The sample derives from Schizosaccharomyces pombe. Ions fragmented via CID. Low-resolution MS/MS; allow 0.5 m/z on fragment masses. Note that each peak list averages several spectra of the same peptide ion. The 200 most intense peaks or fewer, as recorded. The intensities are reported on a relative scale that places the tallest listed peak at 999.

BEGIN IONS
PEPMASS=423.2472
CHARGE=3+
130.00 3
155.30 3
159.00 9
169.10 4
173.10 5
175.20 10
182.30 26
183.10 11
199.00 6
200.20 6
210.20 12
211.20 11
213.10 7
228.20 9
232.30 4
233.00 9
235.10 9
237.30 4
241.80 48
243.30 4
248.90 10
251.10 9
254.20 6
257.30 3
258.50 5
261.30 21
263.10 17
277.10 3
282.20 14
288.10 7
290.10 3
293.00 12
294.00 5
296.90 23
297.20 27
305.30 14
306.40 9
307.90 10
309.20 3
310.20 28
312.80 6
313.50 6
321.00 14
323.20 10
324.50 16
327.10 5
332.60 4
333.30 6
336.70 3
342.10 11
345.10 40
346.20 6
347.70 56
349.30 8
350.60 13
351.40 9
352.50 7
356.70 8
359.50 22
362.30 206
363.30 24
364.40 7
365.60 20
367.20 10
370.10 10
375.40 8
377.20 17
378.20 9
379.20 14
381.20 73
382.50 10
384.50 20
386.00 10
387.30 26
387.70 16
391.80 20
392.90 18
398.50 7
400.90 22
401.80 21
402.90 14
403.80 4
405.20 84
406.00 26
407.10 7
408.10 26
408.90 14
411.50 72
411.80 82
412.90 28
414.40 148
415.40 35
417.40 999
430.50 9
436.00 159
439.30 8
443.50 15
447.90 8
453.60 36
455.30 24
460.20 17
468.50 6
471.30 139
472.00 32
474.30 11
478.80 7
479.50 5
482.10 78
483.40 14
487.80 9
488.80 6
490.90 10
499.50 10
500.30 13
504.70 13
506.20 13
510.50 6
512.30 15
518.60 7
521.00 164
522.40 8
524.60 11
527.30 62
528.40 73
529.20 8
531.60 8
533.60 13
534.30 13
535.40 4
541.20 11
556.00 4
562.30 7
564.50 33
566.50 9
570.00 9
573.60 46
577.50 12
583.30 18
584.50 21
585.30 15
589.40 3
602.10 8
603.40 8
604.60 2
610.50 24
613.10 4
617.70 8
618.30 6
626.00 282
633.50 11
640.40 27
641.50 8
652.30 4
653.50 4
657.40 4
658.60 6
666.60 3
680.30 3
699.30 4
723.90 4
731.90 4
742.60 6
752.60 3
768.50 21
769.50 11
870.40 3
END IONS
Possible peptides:
1. QVVAFLQHGIR 0.99
Molecular formula: C58H94N18O14
Monoisotopic mass: 1266.7197 Da
Protein's organism: Schizosaccharomyces pombe
Fragment ions: {"310.20": "b3-17", "345.10": "y3", "362.30": "y6^2", "381.20": "b4-17", "417.40": "precursor-18^3", "436.00": "y7^2", "471.30": "y8^2", "521.00": "y9^2", "527.30": "b5-18", "610.50": "y5", "640.40": "b6-18", "641.50": "b6-18 iso1"}